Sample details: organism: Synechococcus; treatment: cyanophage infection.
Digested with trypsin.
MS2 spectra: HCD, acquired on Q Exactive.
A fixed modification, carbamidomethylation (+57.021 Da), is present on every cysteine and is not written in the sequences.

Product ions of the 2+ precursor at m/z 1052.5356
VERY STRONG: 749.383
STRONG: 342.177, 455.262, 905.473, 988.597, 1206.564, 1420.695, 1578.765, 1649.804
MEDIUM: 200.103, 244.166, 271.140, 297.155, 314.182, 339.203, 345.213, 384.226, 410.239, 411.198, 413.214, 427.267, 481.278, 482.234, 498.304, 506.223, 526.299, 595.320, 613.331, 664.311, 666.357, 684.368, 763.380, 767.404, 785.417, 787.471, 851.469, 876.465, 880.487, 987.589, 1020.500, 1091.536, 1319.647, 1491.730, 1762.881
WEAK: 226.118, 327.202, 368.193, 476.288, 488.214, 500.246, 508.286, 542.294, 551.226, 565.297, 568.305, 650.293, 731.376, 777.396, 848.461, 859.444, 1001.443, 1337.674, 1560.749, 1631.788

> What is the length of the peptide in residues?
23 residues long.

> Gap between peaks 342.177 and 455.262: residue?
Gap 113.085: leucine or isoleucine (L/I), residue mass 113.084.

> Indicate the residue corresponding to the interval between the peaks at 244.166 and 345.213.
Measured gap 101.047 versus residue mass 101.048: a match to threonine (T).

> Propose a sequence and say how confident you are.
1. GAAAALASATIDADGVPSGYTPK | 0.99

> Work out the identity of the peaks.
200.103 [b(3)] | 244.166 [y(2)] | 271.140 [b(4)] | 314.182 [a(5)] | 327.202 [y(3)-H2O] | 342.177 [b(5)] | 345.213 [y(3)] | 427.267 [a(6)] | 455.262 [b(6)] | 498.304 [a(7)] | 506.223 [internal-PSGYT] | 526.299 [b(7)] | 565.297 [y(5)] | 595.320 [b(8)-H2O] | 613.331 [b(8)] | 666.357 [b(9)-H2O] | 684.368 [b(9)] | 731.376 [y(7)-H2O] | 749.383 [y(7)] | 767.404 [b(10)-H2O] | 785.417 [b(10)] | 880.487 [b(11)-H2O] | 905.473 [y(9)] | 1020.500 [y(10)] | 1091.536 [y(11)] | 1206.564 [y(12)] | 1319.647 [y(13)] | 1337.674 [b(16)-H2O] | 1420.695 [y(14)] | 1491.730 [y(15)] | 1560.749 [y(16)-H2O] | 1578.765 [y(16)] | 1631.788 [y(17)-H2O] | 1649.804 [y(17)] | 1762.881 [y(18)]

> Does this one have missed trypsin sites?
Zero.

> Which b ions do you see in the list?
b3, b4, b5, b6, b7, b8, b9 and b10.

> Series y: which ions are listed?
y2, y3, y5, y7, y9, y10, y11, y12, y13, y14, y15, y16, y17 and y18.